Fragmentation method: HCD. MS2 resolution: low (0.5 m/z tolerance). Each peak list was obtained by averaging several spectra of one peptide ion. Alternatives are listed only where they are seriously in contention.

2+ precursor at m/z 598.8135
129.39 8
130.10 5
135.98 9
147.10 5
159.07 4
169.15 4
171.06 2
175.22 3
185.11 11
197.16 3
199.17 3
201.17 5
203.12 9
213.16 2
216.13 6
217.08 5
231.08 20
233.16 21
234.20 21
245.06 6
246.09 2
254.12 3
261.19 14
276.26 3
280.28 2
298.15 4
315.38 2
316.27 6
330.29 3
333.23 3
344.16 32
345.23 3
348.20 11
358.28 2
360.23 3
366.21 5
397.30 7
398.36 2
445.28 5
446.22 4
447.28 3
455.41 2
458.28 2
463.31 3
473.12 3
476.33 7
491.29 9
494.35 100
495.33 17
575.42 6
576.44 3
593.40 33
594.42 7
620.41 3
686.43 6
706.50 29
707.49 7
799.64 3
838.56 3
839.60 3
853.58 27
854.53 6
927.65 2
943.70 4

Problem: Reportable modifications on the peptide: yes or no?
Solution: No, there is none to report.

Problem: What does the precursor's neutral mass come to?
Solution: Neutral mass: 1195.612 Da; formula: (m/z − 1.00728) × 2.

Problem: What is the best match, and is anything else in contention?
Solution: DDLFIVPYSK
Conf.: 0.99

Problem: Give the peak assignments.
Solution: 135.98: imm Y; 147.10: y1; 203.12: a2; 213.16: b2-H2O; 231.08: b2; 234.20: y2; 316.27: a3; 344.16: b3; 397.30: y3; 398.36: y3 13C; 463.31: a4; 476.33: y4-H2O; 491.29: b4; 494.35: y4; 495.33: y4 13C; 575.42: y5-H2O; 593.40: y5; 594.42: y5 13C; 706.50: y6; 707.49: y6 13C; 853.58: y7; 854.53: y7 13C

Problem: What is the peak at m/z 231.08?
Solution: m/z 231.08 corresponds to b2, i.e. the first 2 residues (DD), charge 1+.